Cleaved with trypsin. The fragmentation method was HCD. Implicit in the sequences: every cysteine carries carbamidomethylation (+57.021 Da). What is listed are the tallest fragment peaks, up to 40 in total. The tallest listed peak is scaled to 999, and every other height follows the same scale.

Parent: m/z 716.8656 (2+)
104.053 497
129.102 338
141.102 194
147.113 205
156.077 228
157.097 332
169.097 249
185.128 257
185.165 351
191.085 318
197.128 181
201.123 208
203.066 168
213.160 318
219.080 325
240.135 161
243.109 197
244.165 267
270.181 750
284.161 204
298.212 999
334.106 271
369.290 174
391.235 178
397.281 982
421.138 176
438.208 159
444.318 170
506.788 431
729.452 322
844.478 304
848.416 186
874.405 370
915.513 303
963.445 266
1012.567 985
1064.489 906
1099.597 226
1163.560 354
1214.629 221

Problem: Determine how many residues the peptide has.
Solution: Peptide length = 13 residues.

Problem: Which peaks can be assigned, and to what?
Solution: y1 (147.113), y2 (244.165), y3 (391.235), y7 (848.416), y8 (963.445), y9 (1064.489), y10 (1163.560), b2 (157.097), b3 (270.181), a2 (129.102)

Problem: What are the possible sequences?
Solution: GVLVTDNIDDFPK, probability 99%